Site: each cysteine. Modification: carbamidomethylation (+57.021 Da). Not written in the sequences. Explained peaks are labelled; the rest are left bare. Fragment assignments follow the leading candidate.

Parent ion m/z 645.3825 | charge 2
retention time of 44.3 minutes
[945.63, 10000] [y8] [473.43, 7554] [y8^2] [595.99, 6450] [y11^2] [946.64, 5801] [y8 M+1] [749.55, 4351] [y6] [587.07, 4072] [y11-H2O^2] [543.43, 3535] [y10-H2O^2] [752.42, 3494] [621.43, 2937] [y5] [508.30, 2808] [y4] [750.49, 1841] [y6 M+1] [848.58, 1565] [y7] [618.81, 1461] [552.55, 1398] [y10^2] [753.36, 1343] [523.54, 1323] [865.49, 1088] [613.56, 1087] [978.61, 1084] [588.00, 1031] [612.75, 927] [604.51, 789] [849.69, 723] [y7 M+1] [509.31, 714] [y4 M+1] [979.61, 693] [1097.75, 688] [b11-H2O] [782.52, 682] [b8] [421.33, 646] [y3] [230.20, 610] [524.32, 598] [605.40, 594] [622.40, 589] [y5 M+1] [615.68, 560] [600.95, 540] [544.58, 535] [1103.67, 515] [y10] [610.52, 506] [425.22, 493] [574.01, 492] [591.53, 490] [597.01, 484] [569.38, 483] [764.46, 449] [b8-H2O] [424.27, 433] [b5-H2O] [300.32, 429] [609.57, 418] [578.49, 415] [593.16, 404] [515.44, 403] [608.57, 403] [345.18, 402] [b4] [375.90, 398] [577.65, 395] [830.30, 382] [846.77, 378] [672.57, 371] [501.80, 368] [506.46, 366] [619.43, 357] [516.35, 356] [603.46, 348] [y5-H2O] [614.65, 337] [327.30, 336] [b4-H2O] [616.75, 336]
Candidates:
* VSGTPVKLSFVR (confident)
Modified residues: none; Mass error: +0.1 ppm; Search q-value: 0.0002; Neutral mass: 1288.750 Da; Stretches of unproven order: G3-T4, F10-R12

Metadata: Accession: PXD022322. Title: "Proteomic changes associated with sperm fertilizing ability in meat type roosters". Source organism: Gallus gallus. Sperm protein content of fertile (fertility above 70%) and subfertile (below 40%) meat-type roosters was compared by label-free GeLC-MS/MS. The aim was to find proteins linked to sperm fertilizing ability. Sample conditions: material: spermatozoa. The peptides come from proteins digested with trypsin. Acquired on LTQ Orbitrap Velos. Fragment tolerance: 0.5 m/z.